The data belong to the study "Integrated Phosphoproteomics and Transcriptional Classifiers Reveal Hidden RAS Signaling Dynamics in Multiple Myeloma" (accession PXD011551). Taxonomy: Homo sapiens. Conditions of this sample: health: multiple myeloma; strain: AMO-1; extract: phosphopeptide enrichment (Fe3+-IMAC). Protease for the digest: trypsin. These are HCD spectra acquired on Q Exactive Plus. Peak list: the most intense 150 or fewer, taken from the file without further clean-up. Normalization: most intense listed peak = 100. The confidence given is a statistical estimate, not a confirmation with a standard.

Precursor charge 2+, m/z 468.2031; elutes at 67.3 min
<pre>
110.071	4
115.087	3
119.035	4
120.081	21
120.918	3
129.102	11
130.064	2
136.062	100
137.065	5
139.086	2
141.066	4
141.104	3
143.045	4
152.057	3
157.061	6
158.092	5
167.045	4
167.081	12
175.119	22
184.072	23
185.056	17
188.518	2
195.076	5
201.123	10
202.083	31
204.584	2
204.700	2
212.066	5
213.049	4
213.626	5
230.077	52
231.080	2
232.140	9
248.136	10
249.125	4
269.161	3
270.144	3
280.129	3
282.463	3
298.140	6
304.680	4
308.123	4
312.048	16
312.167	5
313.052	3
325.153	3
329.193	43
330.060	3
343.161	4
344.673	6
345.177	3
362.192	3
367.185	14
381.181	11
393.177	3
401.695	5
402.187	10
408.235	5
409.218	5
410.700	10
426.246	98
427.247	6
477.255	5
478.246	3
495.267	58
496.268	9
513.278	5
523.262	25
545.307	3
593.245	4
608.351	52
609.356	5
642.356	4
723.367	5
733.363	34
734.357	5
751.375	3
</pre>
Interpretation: NDIS[Phospho]PPGR, high, 99%
Mods: phosphorylation on S4
Elemental formula: C35H59N12O16P
Error: +0.7 ppm
Intensity explained: 50%
From protein: DNA excision repair protein ERCC-6-like (ERCC6L, Q2NKX8)
Location: 1066-1073
Organism: Homo sapiens
Observed mass: 934.392 Da
Fragment annotation:
y1-NH3	158.092
y1	175.119
a2	202.083
b2-H2O	212.066
b2-NH3	213.049
y4 2+	213.626
b2	230.077
b2 isotope	231.080
y2	232.140
y5-H3PO4 2+	248.136
y6-H3PO4 2+	304.680
y3-NH3	312.167
b3-H2O	325.153
y3	329.193
b3	343.161
y7-H3PO4 2+	362.192
y4-H2O	408.235
y4-NH3	409.218
y4	426.246
y4 isotope	427.247
y5-H3PO4	495.267
y5-H3PO4 isotope	496.268
y5	593.245
y6-H3PO4	608.351
y6-H3PO4 isotope	609.356